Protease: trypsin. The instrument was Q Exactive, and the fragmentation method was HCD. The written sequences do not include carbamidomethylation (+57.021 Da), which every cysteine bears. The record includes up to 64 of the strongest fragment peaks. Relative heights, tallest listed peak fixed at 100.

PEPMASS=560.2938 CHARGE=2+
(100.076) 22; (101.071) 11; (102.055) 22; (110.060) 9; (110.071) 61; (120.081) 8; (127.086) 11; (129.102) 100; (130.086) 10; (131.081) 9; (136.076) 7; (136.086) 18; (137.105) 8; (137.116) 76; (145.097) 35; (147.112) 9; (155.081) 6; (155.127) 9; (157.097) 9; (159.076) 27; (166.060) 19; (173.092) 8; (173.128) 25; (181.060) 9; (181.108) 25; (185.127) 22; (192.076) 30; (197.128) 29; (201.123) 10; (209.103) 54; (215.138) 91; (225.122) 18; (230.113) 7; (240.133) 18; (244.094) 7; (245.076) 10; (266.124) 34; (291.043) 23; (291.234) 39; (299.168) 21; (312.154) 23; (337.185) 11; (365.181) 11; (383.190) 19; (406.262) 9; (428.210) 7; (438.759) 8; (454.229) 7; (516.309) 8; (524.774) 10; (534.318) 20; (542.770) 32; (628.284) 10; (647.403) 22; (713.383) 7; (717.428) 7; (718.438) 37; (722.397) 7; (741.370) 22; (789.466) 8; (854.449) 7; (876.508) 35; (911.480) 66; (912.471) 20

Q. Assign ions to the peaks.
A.
911.480	y8
110.071	imm. H
209.103	b2
266.124	b3
181.108	a2
741.370	y6
102.055	imm. E
185.127	y1
299.168	y2
628.284	y5
524.774	y9^2
854.449	y7
428.210	y3

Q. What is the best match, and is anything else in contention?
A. AHGLLAEENR(+10)
Conf.: confident, 99%